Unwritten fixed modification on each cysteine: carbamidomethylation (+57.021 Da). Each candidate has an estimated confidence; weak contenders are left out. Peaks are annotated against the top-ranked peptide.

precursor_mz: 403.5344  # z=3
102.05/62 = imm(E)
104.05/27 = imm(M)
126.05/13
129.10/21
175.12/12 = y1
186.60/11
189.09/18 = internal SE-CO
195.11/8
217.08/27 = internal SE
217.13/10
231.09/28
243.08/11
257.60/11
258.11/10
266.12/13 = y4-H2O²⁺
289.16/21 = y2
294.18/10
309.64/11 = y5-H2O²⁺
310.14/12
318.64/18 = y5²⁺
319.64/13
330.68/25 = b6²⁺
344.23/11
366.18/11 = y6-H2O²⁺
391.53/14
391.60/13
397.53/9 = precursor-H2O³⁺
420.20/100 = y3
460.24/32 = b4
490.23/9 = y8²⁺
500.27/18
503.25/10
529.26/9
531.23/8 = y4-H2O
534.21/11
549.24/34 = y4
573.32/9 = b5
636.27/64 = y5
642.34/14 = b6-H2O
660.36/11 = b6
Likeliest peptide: TKTEISEMNR, probability 0.99
Formula: C48H85N15O19S
Monoisotopic mass: 1207.5867 Da
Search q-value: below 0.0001
Protein match: Keratin, type II cytoskeletal 8 (KRT8, P05787)
Taxon: Homo sapiens
Measured neutral mass: 1207.581 Da

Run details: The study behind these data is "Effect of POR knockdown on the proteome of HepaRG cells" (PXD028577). Biological source: Homo sapiens. Sample details: strain: HepaRG; material: differentiated HepaRG cells; genotype: vector control. The proteins underwent trypsin digestion. Measurements were performed with 6550 iFunnel Q-TOF LC/MS as the instrument.